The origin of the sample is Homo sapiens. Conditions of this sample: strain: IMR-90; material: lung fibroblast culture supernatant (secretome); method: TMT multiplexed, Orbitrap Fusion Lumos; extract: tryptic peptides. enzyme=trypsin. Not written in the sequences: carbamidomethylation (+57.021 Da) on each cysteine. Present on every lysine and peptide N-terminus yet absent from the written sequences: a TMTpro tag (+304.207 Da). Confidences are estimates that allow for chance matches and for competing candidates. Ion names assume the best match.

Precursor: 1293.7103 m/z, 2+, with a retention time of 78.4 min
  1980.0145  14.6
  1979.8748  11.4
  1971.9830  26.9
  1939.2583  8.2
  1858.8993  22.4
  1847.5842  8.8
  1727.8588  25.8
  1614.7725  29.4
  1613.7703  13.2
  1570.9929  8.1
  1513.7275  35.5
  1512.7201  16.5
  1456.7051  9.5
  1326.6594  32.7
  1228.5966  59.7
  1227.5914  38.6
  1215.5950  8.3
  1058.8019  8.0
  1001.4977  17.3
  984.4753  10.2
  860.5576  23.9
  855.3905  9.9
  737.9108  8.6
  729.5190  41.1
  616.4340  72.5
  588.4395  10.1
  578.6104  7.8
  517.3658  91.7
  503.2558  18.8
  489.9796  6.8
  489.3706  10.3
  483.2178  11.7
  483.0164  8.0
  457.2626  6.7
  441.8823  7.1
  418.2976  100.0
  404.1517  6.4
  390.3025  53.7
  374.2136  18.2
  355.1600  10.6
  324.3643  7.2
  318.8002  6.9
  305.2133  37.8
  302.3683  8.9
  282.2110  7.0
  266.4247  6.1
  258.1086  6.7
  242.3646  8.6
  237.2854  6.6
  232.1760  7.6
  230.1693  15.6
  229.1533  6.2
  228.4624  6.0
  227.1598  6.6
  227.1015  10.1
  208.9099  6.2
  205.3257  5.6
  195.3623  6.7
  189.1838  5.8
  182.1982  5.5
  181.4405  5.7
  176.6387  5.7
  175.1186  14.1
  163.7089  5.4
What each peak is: 175.1186: y1 +R | 374.2136: y3 +AQ | 503.2558: y4 +E | 1001.4977: y8 | 1227.5914: y10 +PE | 1326.6594: y11 +V | 1512.7201: y13 +GE | 1613.7703: y14 +T | 418.2976: b1 +I | 517.3658: b2 +V | 616.4340: b3 +V | 729.5190: b4 +L | 860.5576: b5 +M | 984.4753: y8-NH3 | 390.3025: a1 | 489.3706: a2 | 588.4395: a3 | 227.1015: internal PE | 258.1086: internal EQ | 355.1600: internal PEQ | 483.2178: internal PEQQ | 305.2133: cleaved tag
Peptide call: IVVLMLTGEVPEQQLEEAQR 0.99
Monoisotopic mass: 2585.4059 Da | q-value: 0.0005 | Protein's organism: Homo sapiens | Neutral mass: 2585.406 Da